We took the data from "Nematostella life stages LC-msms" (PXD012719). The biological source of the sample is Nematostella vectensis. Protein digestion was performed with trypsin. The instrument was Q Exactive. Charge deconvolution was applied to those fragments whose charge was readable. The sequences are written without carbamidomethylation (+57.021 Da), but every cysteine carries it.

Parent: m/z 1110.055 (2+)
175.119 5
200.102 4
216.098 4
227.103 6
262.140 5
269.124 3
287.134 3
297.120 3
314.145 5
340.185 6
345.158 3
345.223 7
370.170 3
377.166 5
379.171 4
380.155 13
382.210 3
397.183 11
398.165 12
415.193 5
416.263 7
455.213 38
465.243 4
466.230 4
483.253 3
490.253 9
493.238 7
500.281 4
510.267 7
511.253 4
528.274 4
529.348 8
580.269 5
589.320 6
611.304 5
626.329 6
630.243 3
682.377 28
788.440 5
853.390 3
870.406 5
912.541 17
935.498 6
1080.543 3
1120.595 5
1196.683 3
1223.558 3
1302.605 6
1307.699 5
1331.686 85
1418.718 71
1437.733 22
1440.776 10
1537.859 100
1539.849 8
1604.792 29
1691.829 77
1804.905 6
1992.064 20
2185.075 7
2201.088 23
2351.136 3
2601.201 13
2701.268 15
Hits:
1) QANTISWSPNGQFCVLAGLR	confident
Calculated monoisotopic mass: 2218.0953 Da
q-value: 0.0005
Protein match: RRM domain-containing protein (NEMVEDRAFT_v1g113484, A7SCN6)
Species: Nematostella vectensis
Neutral mass: 2218.095 Da
Fragment matches:
175.119 5 y1+
200.102 4 b2+
216.098 4 NT internal
227.103 6 ?
262.140 5 ?
269.124 3 PNG internal
287.134 3 ANT internal
297.120 3 b3-NH3+
314.145 5 b3+
340.185 6 ?
345.158 3 ?
345.223 7 y3+
370.170 3 ?
377.166 5 ?
379.171 4 ?
380.155 13 ?
382.210 3 ?
397.183 11 b4-H2O+
398.165 12 b4-NH3+
415.193 5 b4+
416.263 7 y4+
455.213 38 ?
465.243 4 ?
466.230 4 ?
483.253 3 ?
490.253 9 ?
493.238 7 ?
500.281 4 a5+
510.267 7 b5-H2O+
511.253 4 b5-NH3+
528.274 4 b5+
529.348 8 y5+
580.269 5 ?
589.320 6 ?
611.304 5 ?
626.329 6 ?
630.243 3 ?
682.377 28 ?
788.440 5 y7+
853.390 3 ?
870.406 5 b8-H2O+
912.541 17 ?
935.498 6 y8+
1080.543 3 ?
1120.595 5 y10+
1196.683 3 ?
1223.558 3 ?
1302.605 6 ?
1307.699 5 ?
1331.686 85 y12+
1418.718 71 y13+
1437.733 22 ?
1440.776 10 ?
1537.859 100 ?
1539.849 8 ?
1604.792 29 y14+
1691.829 77 y15+
1804.905 6 y16+
1992.064 20 ?
2185.075 7 ?
2201.088 23 ?
2351.136 3 ?
2601.201 13 ?
2701.268 15 ?